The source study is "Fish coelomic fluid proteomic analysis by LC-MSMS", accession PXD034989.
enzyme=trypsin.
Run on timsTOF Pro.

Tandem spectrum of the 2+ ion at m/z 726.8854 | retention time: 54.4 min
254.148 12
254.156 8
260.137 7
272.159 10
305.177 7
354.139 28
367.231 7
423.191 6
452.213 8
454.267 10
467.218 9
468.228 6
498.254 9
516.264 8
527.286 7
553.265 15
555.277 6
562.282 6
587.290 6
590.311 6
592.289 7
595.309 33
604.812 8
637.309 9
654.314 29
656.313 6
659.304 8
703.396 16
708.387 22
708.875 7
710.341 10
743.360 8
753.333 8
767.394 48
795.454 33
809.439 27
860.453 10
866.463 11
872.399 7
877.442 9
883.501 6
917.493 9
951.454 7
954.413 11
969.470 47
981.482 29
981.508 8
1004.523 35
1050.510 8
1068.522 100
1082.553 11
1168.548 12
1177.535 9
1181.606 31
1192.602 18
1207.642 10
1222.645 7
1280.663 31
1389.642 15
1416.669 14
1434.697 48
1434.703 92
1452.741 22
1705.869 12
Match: AVTISDVITTM(ox)ASK 0.99
Modifications: oxidation on M11
Formula: C61H109N15O23S
Matched intensity: 36%
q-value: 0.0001
Measured neutral mass: 1451.756 Da
Fragment matches:
254.148: b3-H2O
272.159: b3
305.177: y3
367.231: b4-H2O
452.213: y4
454.267: b5-H2O
553.265: y5
590.311: y6-CH4SO
654.314: y6
703.396: y7-CH4SO
767.394: y7
866.463: y8
917.493: y9-CH4SO
981.482: y9
1004.523: y10-CH4SO
1050.510: y10-H2O
1068.522: y10
1181.606: y11